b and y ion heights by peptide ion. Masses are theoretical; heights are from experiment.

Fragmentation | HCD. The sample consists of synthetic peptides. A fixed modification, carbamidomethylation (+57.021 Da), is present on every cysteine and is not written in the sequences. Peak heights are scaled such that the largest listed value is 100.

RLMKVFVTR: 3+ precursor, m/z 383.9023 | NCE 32
175.119 46 y1
201.120 4 b3²⁺
270.192 23 b2
276.167 21 y2
314.702 18 b5²⁺
375.235 48 y3
401.233 27 b3
522.303 100 y4
529.328 61 b4
621.372 19 y5
628.396 5 b5

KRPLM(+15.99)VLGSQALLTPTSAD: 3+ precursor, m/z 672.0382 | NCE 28
134.045 15 y1
205.082 24 y2
292.114 9 y3
427.768 6 b7²⁺
490.214 26 y5
563.824 6 b10²⁺
591.262 6 y6
599.342 21 b11²⁺
642.376 6 b5
655.884 32 b12²⁺
712.426 44 b13²⁺
741.444 6 b6
762.950 100 b14²⁺
811.477 3 b15²⁺
862.000 12 b16²⁺
905.516 15 b17²⁺

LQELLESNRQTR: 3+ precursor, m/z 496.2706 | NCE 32
175.119 7 y1
242.150 11 b2
371.193 3 b3
381.204 8 y6²⁺
404.225 1 y3
445.726 8 y7²⁺
502.268 15 y8²⁺
558.810 26 y9²⁺
623.331 100 y10²⁺
687.360 33 y11²⁺

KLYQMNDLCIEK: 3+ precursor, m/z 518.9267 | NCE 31
147.113 26 y1
242.186 14 b2
267.158 5 b4²⁺
275.139 6 y4²⁺
276.155 31 y2
331.681 5 y5²⁺
389.239 35 y3
405.250 19 b3
447.213 8 b7²⁺
511.736 1 y8²⁺
533.308 38 b4
549.270 100 y4
662.354 38 y5
664.349 21 b5
777.381 39 y6
778.392 18 b6
891.424 26 y7
893.419 31 b7
1006.503 4 b8
1022.465 4 y8
1150.523 1 y9

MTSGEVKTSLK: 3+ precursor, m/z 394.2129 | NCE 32
147.113 84 y1
233.095 15 b2
260.197 20 y2
288.689 4 y5²⁺
338.224 17 y6²⁺
347.229 27 y3
402.745 6 y7²⁺
431.256 62 y8²⁺
448.277 79 y4
474.772 100 y9²⁺
506.192 1 b5
525.295 33 y10²⁺
576.372 72 y5
675.440 59 y6
804.483 17 y7
861.504 60 y8
948.536 17 y9

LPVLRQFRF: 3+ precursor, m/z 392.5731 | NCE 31
166.086 6 y1
377.211 2 y5²⁺
433.753 21 y6²⁺
469.256 1 y3
483.288 47 y7²⁺
531.814 100 y8²⁺
597.314 3 y4

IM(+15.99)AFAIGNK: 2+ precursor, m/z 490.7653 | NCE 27
147.113 6 y1
261.127 31 b2
261.156 4 y2
318.177 19 y3
332.164 14 b3
431.261 12 y4
434.223 15 y8²⁺
479.232 3 b4
502.298 16 y5
550.269 7 b5
649.367 24 y6
663.353 3 b6
720.404 100 y7
867.439 31 y8

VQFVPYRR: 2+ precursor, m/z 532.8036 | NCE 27
175.119 60 y1
228.134 98 b2
296.172 14 y4²⁺
345.706 10 y5²⁺
375.203 73 b3
419.240 21 y6²⁺
474.271 14 b4
483.269 42 y7²⁺
571.324 15 b5
591.336 100 y4
690.405 21 y5
837.473 53 y6
890.488 28 b7

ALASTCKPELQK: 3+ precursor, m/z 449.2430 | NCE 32
147.113 74 y1
185.128 100 b2
256.166 8 b3
275.171 17 y2
388.255 18 y3
451.742 22 y7²⁺
502.266 42 y8²⁺
517.298 5 y4
545.782 67 y9²⁺
581.300 92 y10²⁺
614.351 100 y5
637.842 8 y11²⁺
742.446 30 y6
902.476 22 y7
1003.524 9 y8